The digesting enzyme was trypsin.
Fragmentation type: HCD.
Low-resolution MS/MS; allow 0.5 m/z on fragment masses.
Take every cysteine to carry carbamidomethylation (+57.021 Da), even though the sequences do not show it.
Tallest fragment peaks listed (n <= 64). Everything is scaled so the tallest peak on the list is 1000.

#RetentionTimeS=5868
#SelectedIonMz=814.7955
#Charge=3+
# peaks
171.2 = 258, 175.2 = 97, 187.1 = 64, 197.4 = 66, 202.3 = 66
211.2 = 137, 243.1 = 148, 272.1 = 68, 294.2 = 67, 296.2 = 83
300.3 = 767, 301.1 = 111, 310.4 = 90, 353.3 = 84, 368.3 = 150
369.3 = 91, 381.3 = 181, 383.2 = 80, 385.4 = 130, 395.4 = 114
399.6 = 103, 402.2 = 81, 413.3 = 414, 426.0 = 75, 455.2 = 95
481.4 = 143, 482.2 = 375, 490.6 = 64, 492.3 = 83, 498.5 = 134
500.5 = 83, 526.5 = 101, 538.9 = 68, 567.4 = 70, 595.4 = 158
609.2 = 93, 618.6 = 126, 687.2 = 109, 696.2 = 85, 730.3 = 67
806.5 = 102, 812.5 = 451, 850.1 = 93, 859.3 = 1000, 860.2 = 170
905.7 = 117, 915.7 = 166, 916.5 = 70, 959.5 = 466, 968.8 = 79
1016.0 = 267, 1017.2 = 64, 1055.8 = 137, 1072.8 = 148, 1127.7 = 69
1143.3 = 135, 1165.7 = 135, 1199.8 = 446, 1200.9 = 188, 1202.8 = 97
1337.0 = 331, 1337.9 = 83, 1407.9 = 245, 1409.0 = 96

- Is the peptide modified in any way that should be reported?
  Modifications to report: none.

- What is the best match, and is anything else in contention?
  IGELLSIPLVAHGSSGVPAEIVQR
Certainty: 0.99
Other possibilities: n/a

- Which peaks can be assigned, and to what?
  175.2 = y1 +R | 402.2 = y3 +VQ | 812.5 = y7 | 968.8 = y9 +GV | 1055.8 = y10 +S | 1199.8 = y12 +GS | 1337.0 = y13 +H | 1407.9 = y14 +A | 859.3 = y17^2+ +PLV | 915.7 = y18^2+ +I | 959.5 = y19^2+ +S | 1016.0 = y20^2+ +L | 171.2 = b2 +IG | 300.3 = b3 +E | 413.3 = b4 +L | 526.5 = b5 +L | 850.1 = y17-18^2+ | 1127.7 = y22-18^2+ | 395.4 = b4-18 | 595.4 = b6-18 | 385.4 = y3-17 or a4 | 498.5 = y4-17 or a5 | 1200.9 = y12 13C | 1337.9 = y13 13C | 1409.0 = y14 13C

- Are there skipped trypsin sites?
  No missed cleavages.

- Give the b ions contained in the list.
  b2, b3, b4 and b5.